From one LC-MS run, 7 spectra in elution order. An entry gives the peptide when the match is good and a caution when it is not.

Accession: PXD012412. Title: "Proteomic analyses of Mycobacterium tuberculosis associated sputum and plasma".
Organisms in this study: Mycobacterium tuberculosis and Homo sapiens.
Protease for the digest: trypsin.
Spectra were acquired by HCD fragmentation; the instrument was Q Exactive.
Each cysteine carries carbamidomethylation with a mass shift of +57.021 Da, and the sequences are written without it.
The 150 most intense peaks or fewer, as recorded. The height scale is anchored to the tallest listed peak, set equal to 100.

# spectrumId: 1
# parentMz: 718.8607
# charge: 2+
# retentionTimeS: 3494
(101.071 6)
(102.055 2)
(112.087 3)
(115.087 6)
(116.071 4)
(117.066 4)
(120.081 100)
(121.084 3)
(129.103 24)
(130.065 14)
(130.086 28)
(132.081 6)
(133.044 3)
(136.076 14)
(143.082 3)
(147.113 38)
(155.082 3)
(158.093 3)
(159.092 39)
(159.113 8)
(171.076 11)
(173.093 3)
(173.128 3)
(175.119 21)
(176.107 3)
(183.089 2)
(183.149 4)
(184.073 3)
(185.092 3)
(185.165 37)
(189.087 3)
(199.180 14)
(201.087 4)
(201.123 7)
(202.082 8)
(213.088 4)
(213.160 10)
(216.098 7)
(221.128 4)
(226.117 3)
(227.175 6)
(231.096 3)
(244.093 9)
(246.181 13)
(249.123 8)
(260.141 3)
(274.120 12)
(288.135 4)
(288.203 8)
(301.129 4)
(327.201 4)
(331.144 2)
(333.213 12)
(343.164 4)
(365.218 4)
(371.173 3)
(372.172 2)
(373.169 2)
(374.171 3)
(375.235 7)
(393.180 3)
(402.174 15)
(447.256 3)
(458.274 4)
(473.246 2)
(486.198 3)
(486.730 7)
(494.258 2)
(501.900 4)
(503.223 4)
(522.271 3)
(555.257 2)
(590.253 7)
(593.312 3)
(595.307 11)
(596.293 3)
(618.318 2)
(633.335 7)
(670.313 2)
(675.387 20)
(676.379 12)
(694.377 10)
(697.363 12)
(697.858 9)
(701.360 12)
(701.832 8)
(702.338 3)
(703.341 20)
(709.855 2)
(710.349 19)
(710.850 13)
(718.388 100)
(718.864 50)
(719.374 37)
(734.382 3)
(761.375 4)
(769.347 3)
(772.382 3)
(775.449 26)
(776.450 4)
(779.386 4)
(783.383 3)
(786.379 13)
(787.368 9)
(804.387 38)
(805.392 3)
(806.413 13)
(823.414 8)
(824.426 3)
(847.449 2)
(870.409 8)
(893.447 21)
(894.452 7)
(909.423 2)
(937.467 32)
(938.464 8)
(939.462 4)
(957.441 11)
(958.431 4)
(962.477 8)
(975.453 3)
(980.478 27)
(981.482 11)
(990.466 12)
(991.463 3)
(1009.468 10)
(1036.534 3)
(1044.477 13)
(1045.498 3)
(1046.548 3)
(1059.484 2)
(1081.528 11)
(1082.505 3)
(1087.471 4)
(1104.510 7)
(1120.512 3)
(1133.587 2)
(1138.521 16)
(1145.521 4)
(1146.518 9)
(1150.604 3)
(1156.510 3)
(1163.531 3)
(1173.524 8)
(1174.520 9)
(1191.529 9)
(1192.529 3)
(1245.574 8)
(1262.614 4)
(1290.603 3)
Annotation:
mz,ion
147.113,y1 +K
246.181,y2 +V
333.213,y3 +S
447.256,y4 +N
633.335,y5 +W
734.382,y6 +T
402.174,b3 +(+43.01)-RSD
503.223,b4 +T
590.253,b5 +S
703.341,b6 +L
804.387,b7 +T
990.466,b8 +W
1104.510,b9 +N
1191.529,b10 +S
1290.603,b11 +V
129.103,y1-H2O
130.086,y1-NH3
486.198,b4-NH3
343.164,b6-H2O(2+)
786.379,b7-H2O
787.368,b7-NH3
486.730,b8-H2O(2+)
1087.471,b9-NH3
1173.524,b10-H2O
1174.520,b10-NH3
1262.614,a11
709.855,p-H2O(2+)
710.349,p-NH3(2+)
718.864,p(2+)
112.087,immonium R-NH3
159.092,immonium W
710.850,p-NH3(2+) isotope
805.392,b7 isotope
991.463,b8 isotope
1192.529,b10 isotope
Potential peptides:
- (+43.01)-RSDTSLTWNSVK	60%

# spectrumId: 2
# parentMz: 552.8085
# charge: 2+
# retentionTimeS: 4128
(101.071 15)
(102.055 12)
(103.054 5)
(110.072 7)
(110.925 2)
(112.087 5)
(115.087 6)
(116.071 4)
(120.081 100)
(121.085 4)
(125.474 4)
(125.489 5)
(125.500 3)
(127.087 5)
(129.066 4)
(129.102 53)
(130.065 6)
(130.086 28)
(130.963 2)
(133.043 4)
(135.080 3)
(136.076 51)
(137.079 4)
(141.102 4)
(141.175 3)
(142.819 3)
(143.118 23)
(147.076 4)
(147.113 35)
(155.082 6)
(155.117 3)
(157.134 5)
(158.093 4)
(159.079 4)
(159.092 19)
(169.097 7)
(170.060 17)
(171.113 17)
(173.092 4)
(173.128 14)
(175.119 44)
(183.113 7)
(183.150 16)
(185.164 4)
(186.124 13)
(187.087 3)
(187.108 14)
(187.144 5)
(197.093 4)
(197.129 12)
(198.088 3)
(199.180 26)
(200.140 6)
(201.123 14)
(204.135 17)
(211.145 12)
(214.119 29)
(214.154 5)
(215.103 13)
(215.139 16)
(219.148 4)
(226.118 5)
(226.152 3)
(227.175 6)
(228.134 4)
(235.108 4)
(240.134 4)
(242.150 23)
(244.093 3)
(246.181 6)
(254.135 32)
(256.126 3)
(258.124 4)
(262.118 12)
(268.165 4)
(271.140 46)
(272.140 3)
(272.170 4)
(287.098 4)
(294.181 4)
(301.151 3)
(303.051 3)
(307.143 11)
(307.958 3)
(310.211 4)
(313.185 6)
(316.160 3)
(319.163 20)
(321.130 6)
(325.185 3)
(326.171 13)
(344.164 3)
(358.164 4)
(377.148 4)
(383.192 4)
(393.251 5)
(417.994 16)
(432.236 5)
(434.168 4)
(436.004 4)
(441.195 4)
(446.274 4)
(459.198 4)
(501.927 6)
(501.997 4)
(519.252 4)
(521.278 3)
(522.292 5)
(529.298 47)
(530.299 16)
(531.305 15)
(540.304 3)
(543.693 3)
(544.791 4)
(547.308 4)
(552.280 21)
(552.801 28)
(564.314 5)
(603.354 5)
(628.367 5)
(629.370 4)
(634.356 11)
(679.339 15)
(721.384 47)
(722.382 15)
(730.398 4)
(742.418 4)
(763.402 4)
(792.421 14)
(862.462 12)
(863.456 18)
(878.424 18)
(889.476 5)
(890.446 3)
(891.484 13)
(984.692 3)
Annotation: nothing assigned
Potential peptides: unidentified

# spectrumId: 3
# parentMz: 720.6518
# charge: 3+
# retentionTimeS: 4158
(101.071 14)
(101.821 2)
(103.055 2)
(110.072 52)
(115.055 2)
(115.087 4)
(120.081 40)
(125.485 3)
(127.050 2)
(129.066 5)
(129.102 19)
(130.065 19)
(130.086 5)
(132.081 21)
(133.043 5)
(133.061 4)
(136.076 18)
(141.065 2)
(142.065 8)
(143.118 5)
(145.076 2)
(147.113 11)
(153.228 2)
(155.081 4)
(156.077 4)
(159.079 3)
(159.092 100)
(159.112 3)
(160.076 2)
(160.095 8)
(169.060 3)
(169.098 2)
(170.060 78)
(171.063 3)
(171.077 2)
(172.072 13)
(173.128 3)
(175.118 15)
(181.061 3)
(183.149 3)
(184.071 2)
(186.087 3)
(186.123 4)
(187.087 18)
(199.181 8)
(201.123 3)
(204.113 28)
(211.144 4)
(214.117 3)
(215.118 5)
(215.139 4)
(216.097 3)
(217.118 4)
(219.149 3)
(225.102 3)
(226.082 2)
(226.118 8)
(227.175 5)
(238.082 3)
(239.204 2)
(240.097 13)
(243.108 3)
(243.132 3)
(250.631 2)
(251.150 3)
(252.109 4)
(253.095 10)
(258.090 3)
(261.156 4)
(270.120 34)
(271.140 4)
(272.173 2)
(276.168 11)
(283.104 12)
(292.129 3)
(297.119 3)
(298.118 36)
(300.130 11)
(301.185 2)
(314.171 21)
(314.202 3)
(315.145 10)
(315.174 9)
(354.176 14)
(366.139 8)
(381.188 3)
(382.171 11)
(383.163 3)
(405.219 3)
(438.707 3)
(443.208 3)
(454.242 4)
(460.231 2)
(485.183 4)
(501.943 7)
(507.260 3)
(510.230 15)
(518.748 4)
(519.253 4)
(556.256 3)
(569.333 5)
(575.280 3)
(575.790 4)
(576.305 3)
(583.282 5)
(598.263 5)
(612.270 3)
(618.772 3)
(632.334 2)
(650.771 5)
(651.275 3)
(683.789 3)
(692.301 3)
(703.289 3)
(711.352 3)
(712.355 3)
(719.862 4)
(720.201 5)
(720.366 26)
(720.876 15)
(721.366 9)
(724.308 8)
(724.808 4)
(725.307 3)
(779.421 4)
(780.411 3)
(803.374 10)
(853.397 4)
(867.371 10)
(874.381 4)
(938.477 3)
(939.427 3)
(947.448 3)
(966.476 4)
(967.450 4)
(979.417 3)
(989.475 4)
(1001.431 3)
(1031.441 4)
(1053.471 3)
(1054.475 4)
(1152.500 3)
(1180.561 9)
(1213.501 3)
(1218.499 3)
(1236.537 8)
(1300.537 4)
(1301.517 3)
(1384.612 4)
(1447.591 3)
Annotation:
mz,ion
133.061,y1 +N
270.120,y2 +H
454.242,y4 +AL
583.282,y5 +E
867.371,y7 +M(+15.99)H
1053.471,y9 +SV
1213.501,y10 +C
1300.537,y11 +S
650.771,y11(2+)
1447.591,y12 +F
724.308,y12(2+)
315.145,b2 +WQ
443.208,b3 +Q
947.448,b8
252.109,y2-H2O
253.095,y2-NH3
127.050,y2-NH3(2+)
803.374,y7-CH4SO
989.475,y9-CH4SO
598.263,y10-H2O(2+)
1236.537,y11-CH4SO
618.772,y11-CH4SO(2+)
298.118,b2-NH3
271.140,int GNV
300.130,int QGN
314.171,int EAL
485.183,int M(+15.99)HEA
101.071,immonium Q
110.072,immonium H
120.081,immonium F
133.043,immonium C(cam)
159.092,immonium W
160.095,immonium W isotope
315.174,int EAL isotope
651.275,y11(2+) isotope
724.808,y12(2+) isotope
725.307,y12(2+) 2nd isotope
1054.475,y9 isotope
Potential peptides:
- WQQGNVFSCSVM(+15.99)HEALHN	99%
Precursor error: +1.1 ppm

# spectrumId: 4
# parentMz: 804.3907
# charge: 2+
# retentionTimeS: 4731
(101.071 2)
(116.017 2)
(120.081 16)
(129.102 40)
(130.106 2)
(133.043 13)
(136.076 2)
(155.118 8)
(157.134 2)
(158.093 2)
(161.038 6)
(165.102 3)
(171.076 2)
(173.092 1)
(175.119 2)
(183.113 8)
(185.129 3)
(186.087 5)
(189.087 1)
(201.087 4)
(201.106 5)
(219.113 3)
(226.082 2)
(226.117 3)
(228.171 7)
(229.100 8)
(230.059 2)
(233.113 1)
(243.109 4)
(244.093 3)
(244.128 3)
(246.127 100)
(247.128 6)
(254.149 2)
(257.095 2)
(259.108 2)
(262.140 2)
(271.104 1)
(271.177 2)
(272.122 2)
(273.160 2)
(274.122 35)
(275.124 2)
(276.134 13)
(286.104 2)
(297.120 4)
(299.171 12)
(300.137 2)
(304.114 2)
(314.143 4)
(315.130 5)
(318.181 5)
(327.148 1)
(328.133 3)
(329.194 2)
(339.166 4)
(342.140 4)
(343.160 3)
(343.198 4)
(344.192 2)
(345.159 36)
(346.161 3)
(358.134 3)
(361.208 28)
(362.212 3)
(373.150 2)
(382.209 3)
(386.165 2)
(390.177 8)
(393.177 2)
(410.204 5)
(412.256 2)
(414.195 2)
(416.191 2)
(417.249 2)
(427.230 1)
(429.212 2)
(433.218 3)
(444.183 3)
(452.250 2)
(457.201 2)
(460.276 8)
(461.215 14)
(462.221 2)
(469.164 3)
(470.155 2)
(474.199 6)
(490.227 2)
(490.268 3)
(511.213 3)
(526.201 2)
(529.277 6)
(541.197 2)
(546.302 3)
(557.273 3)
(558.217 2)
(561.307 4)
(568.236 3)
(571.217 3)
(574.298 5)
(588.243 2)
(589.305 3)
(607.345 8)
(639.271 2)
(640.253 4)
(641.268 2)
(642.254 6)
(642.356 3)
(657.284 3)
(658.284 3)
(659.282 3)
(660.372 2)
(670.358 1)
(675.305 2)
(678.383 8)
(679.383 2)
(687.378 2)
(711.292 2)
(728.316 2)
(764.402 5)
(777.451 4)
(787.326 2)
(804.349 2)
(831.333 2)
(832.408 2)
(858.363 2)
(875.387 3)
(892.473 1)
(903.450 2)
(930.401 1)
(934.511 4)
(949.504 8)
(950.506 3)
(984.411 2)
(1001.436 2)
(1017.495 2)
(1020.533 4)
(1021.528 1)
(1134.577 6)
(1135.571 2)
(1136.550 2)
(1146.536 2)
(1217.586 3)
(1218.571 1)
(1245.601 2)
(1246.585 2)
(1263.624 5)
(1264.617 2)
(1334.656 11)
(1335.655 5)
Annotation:
mz,ion
233.113,y2 +DV
361.208,y3 +K
460.276,y4 +V
607.345,y5 +F
678.383,y6 +A
777.451,y7 +V
892.473,y8 +D
949.504,y9 +G
1020.533,y10 +A
1134.577,y11 +N
1263.624,y12 +E
1334.656,y13 +A
274.122,b2 +CL
345.159,b3 +A
474.199,b4 +E
588.243,b5 +N
831.333,b8 +AGD
930.401,b9 +V
1001.436,b10 +A
343.198,y3-H2O
660.372,y6-H2O
1245.601,y12-H2O
1246.585,y12-NH3
327.148,b3-H2O
571.217,b5-NH3
641.268,b6-H2O
642.254,b6-NH3
984.411,b10-NH3
133.043,a1
246.127,a2
157.134,int LA-CO
158.093,int NA-CO
173.092,int AE-CO
185.129,int LA
186.087,int NA
201.087,int AE
219.113,int AF
226.082,int EN-H2O
228.171,int VK
243.109,int NAG
244.093,int EN
244.128,int KD
272.122,int GDV
297.120,int AEN-H2O
315.130,int AEN
318.181,int VAF
343.160,int AGDV
358.134,int NAGD
386.165,int AENA
417.249,int VAFV
490.268,int FVKD
120.081,immonium F
247.128,a2 isotope
275.124,b2 isotope
346.161,b3 isotope
362.212,y3 isotope
679.383,y6 isotope
950.506,y9 isotope
1021.528,y10 isotope
1135.571,y11 isotope
1264.617,y12 isotope
1335.655,y13 isotope
Potential peptides:
- CLAENAGDVAFVKDV	99%
Precursor error: +0.5 ppm | Protein: Lactotransferrin (LTF, P02788)

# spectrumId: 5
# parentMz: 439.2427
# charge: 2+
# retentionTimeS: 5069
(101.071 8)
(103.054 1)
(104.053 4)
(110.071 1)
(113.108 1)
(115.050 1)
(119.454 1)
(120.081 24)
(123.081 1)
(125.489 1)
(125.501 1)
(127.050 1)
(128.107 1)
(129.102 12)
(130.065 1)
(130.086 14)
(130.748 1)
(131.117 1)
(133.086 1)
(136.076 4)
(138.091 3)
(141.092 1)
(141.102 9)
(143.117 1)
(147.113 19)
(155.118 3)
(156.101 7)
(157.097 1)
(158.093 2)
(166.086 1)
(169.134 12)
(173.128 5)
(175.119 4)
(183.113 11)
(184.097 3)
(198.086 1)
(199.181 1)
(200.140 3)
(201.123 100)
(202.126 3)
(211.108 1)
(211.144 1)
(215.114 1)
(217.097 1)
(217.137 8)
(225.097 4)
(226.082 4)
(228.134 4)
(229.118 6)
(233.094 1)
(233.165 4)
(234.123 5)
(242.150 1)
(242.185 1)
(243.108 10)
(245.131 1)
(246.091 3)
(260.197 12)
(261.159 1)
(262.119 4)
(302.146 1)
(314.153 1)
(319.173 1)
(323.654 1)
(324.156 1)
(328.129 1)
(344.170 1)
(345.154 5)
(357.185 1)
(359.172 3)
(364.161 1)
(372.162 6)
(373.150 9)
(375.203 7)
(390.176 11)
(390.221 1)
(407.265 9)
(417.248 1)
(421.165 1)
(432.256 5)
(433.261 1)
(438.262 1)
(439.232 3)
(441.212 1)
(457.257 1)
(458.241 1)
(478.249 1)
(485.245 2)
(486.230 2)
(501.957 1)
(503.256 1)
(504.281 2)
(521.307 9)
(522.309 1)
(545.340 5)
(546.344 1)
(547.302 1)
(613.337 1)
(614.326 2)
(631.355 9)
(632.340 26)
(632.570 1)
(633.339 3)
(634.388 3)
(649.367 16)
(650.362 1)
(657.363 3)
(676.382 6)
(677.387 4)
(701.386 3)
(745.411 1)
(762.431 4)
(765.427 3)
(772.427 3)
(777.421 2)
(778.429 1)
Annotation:
mz,ion
147.113,y1 +K
260.197,y2 +L
407.265,y3 +F
521.307,y4 +N
261.159,y4(2+)
649.367,y5 +Q
229.118,b2 +DL
129.102,y1-H2O
130.086,y1-NH3
242.185,y2-H2O
504.281,y4-NH3
632.340,y5-NH3
211.108,b2-H2O
201.123,a2
215.114,int QN-CO
234.123,int NF-CO
242.150,int LQ
243.108,int QN
262.119,int NF
375.203,int NFL
390.176,int QNF
101.071,immonium Q
120.081,immonium F
202.126,a2 isotope
522.309,y4 isotope
633.339,y5-NH3 isotope
Potential peptides:
- DLQNFLK	85%
Precursor error: +0.4 ppm

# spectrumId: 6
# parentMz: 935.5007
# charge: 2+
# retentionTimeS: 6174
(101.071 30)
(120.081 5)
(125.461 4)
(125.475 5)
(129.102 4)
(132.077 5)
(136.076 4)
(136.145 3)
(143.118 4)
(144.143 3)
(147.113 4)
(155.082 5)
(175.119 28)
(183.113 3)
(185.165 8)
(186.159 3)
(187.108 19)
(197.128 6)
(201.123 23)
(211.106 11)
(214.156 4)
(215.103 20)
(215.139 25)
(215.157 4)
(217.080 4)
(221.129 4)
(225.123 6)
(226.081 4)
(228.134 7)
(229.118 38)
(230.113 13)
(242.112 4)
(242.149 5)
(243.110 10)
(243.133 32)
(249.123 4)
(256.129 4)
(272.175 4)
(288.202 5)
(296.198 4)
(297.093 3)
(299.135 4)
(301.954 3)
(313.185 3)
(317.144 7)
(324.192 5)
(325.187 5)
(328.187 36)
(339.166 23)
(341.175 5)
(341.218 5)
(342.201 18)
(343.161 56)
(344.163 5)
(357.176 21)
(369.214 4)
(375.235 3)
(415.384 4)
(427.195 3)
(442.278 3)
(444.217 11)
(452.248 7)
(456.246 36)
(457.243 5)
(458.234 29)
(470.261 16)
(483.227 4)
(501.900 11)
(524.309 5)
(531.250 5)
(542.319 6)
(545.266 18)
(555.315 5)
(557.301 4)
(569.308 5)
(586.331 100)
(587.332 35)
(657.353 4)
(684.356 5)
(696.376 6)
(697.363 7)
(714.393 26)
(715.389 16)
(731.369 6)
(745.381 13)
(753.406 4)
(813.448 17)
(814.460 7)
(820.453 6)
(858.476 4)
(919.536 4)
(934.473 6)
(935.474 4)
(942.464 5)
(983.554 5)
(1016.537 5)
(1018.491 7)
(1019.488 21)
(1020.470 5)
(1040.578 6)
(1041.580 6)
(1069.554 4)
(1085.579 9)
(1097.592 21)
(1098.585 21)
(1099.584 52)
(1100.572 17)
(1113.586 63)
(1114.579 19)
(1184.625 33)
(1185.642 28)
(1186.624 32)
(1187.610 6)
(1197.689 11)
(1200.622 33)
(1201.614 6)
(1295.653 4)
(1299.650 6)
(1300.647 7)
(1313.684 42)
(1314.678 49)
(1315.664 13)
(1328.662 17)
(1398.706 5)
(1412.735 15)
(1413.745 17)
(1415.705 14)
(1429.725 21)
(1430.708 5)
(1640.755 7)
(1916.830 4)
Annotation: nothing assigned
Potential peptides: unassigned

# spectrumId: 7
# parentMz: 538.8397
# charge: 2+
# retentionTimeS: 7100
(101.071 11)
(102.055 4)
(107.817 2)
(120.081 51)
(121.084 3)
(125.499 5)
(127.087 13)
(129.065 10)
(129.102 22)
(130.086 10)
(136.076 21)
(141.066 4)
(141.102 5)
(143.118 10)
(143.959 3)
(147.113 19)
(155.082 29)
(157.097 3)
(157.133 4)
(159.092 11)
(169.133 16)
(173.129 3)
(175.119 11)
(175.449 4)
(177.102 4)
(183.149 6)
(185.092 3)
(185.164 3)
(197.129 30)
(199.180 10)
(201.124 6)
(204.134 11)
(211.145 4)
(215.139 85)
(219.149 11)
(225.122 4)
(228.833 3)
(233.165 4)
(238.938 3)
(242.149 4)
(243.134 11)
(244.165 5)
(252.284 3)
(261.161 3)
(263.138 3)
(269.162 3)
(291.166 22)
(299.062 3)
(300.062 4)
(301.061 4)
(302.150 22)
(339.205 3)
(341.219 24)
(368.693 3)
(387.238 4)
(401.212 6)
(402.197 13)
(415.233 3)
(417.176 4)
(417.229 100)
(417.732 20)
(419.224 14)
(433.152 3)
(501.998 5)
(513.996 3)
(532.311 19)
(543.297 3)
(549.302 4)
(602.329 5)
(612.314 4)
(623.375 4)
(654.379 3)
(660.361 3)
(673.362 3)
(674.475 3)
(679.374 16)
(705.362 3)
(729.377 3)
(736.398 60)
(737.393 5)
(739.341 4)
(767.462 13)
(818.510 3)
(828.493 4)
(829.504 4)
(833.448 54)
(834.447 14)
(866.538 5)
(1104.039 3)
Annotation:
mz,ion
147.113,y1 +K
244.165,y2 +P
341.219,y3 +P
654.379,y6 +AEL
767.462,y7 +I
866.538,y8 +V
211.145,b2 +LP
623.375,b6
129.102,y1-H2O
130.086,y1-NH3
183.149,a2
102.055,immonium E
Potential peptides:
- LPVIAELPPK	85%
Precursor error: +0.7 ppm